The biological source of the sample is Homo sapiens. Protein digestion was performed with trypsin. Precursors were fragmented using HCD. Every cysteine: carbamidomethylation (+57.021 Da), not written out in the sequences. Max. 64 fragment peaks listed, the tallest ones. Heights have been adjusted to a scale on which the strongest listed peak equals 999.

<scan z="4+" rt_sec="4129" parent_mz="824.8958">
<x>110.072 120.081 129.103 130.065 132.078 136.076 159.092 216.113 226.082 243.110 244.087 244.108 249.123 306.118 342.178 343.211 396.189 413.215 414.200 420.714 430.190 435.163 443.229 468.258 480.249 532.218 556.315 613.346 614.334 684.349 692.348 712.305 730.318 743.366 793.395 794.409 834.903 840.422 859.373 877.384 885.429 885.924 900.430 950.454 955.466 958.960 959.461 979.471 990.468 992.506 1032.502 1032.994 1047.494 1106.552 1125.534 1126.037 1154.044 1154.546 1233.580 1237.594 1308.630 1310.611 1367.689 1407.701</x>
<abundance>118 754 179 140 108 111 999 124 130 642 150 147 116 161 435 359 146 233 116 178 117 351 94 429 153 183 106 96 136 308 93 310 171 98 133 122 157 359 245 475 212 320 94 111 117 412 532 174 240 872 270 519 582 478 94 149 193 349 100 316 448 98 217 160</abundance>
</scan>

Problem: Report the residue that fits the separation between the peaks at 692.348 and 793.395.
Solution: The difference is 101.047, which corresponds to threonine (T), residue mass 101.048.

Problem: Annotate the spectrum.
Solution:
m/z 110.072: imm. H
m/z 120.081: imm. F
m/z 129.103: y1-H2O
m/z 136.076: imm. Y
m/z 159.092: imm. W
m/z 216.113: int(GW-CO)
m/z 244.108: int(GW)
m/z 249.123: int(TF)
m/z 306.118: b3
m/z 430.190: b8-H2O++
m/z 435.163: b4
m/z 443.229: int(PPTF)
m/z 468.258: y4
m/z 532.218: b5
m/z 556.315: int(PPTFI)
m/z 684.349: y11++
m/z 692.348: y6
m/z 712.305: b7-H2O
m/z 730.318: b7
m/z 793.395: y7
m/z 834.903: y13++
m/z 859.373: b8-H2O
m/z 877.384: b8
m/z 885.429: y14++
m/z 885.924: y14++ M+1
m/z 950.454: y15-NH3++
m/z 958.960: y15++
m/z 959.461: y15++ M+1
m/z 979.471: y8
m/z 990.468: b9
m/z 1032.502: y16++
m/z 1047.494: b10
m/z 1125.534: y17++
m/z 1126.037: y17++ M+1
m/z 1154.044: y18++
m/z 1154.546: y18++ M+1
m/z 1233.580: b11
m/z 1367.689: y11

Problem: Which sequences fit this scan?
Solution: [-17.0265]-QGHEPPTFIGWFFTWDPYKWTSHPSHK
Assignment confidence: 0.99
Not ruled out: none in contention

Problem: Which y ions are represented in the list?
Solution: y4, y6, y7, y8, y11, y13, y14, y15, y16, y17 and y18.

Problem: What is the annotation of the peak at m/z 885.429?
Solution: m/z 885.429 is labelled y14++, which refers to the last 14 residues (TWDPYKWTSHPSHK), charge 2+.

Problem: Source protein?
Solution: Villin-like protein (VILL, O15195), residues 691 to 717.